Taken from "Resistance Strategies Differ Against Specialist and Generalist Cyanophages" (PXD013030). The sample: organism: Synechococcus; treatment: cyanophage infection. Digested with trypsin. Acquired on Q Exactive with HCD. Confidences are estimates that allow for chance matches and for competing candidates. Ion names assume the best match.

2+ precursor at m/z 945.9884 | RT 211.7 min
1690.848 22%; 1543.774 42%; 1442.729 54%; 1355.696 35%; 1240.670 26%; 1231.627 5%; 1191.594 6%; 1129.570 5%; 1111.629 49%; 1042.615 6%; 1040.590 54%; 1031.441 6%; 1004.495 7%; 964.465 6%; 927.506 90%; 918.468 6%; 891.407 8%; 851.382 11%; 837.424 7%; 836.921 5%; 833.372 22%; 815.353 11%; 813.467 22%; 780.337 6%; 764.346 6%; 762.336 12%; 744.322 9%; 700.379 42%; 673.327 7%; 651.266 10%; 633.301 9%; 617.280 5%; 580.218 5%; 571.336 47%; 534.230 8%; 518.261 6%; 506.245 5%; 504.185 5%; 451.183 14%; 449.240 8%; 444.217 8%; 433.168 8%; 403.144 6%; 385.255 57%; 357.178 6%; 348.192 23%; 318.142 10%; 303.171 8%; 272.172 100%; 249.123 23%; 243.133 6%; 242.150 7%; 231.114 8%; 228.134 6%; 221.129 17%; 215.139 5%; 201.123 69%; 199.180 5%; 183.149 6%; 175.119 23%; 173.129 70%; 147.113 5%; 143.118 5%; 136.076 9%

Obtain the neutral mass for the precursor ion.
1889.962 Da = 2 × (m/z − 1.00728).

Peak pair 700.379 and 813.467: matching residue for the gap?
Gap 113.088: leucine or isoleucine (L/I), residue mass 113.084.

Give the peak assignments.
y1+ +R	175.119
y2+ +P	272.172
y3+ +L	385.255
y4+ +W	571.336
y5+ +E	700.379
y6+ +L	813.467
y7+ +N	927.506
y8+ +I	1040.590
y9+ +A	1111.629
y10+ +E	1240.670
y11+ +D	1355.696
y12+ +S	1442.729
y13+ +T	1543.774
y14+ +F	1690.848
b2+ +TV	201.123
b3+ +F	348.192
b4+ +T	449.240
b7+ +SDE	780.337
b8+ +A	851.382
b9+ +I	964.465
b11+ +NL	1191.594
y14-H2O++	836.921
b5-H2O+	518.261
b7-H2O+	762.336
b8-H2O+	833.372
a2+	173.129
internal-LE-CO	215.139
internal-FT-CO	221.129
internal-IN	228.134
internal-FT-H2O	231.114
internal-LE	243.133
internal-FT	249.123
internal-NLE	357.178
internal-SDEA	403.144
internal-FTSD	451.183
y14-H2O++ isotope	837.424

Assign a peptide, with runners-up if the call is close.
TVFTSDEAINLEWLPR
Confidence in the match: firm

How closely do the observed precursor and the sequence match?
With a calculated m/z of 945.9834, the error comes to +5.2 ppm.